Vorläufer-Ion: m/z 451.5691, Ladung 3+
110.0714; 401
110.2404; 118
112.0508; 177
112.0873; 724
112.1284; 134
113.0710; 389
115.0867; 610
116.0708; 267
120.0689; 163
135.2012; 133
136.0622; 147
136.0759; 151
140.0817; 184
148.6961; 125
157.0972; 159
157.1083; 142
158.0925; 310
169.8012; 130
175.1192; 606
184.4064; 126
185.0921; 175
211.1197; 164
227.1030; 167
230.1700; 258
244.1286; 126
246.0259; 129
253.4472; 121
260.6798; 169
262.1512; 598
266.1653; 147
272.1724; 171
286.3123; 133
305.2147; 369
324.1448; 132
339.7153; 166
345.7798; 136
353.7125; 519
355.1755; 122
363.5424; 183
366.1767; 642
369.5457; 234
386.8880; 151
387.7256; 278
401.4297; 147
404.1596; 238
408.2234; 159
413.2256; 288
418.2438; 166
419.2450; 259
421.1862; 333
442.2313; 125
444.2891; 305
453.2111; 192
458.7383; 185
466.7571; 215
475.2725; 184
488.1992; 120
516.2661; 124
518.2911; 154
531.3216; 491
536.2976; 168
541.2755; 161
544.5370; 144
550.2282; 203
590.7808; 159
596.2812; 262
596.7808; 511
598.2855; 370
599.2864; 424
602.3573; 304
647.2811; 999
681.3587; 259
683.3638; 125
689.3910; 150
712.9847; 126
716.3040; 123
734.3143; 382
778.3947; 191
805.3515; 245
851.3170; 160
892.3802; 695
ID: (+304.21)-RSASPERMD [0.99]
Backbone bonds with an ion: 6 of 8; Protein: Serine/arginine-rich splicing factor 7 (SRSF7, Q16629); Position in protein: 230-238; Species: Homo sapiens; Neutral mass: 1351.685 Da
Assignments:
ion	m/z
y3	421.1862
y4	550.2282
y5	647.2811
y5²⁺	324.1448
y6	734.3143
y7	805.3515
y8	892.3802
b4²⁺	353.7125
b6²⁺	466.7571
y3-NH3	404.1596
y6-H2O	716.3040
b2-NH3	531.3216
b2-NH3²⁺	266.1653
b3-NH3	602.3573
b4-NH3	689.3910
b7-NH3²⁺	536.2976
Imm-R-NH3	112.0873
intact tag	305.2147

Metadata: Sample species: Homo sapiens. Sample conditions: strain: LNCaP; material: nuclear lysate. Digestion protease: trypsin. Instrument: Orbitrap Exploris 480 (fragmentation by HCD).